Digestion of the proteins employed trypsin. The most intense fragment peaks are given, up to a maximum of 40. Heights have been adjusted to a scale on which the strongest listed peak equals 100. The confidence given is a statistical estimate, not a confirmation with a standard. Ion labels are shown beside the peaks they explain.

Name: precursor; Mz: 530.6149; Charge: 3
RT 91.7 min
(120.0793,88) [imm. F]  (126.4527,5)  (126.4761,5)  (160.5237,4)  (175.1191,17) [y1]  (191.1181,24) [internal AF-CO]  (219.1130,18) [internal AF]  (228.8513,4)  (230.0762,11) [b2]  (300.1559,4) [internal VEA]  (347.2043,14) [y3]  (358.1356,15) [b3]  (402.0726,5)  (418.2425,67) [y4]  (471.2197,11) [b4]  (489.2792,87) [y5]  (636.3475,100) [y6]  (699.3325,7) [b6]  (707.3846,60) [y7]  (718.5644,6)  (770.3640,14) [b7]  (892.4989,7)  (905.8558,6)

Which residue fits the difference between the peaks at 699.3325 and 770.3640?
The gap amounts to 71.0315; the matching residue is alanine (A) at residue mass 71.0371.

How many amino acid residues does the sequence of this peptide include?
Peptide length = 15 residues.

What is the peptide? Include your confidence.
DNQLVEALAFAATAR
Probability correct: 0.99

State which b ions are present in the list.
b2, b3, b4, b6 and b7.

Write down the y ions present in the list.
y1, y3, y4, y5, y6 and y7.

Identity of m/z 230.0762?
The annotation at m/z 230.0762 is b2, which stands for the first 2 residues (DN), charge 1+.